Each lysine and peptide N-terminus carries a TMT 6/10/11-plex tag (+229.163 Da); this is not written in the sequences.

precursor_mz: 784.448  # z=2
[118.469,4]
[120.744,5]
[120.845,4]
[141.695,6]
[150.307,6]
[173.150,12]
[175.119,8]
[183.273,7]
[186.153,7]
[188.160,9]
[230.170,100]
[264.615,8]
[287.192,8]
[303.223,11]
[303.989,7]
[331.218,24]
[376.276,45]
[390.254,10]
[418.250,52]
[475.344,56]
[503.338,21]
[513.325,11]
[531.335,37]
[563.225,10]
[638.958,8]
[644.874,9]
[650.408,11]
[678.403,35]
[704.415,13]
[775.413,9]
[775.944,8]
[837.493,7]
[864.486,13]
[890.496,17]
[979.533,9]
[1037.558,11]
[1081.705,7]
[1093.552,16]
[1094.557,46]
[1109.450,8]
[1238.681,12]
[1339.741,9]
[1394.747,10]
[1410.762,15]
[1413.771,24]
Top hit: TSIFWNDVK, 0.99
Mods: only the fixed ones | Theoretical neutral mass: 1566.8812 Da | Intensity explained: 64% | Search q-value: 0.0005 | Protein: Eukaryotic translation initiation factor 3 subunit B (EIF3B, A0A8C0TBZ9) | Residues: 315-323 | Observed mass: 1566.881 Da
Annotated peaks: 230.170 cleaved tag, 303.223 a_1, 331.218 b_1, 376.276 y_1, 390.254 a_2, 418.250 b_2, 475.344 y_2, 503.338 a_3, 513.325 b_3-H2O, 531.335 b_3, 563.225 internal FWND, 650.408 a_4, 678.403 b_4, 704.415 y_4, 864.486 b_5, 890.496 y_5, 1037.558 y_6, 1093.552 b_7

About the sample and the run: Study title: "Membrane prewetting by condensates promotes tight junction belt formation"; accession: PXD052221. Species of origin: Canis lupus familiaris. Recorded for this sample: strain: MDCK-II. Protein digestion was performed with trypsin. Analysis was carried out on Orbitrap Fusion Lumos.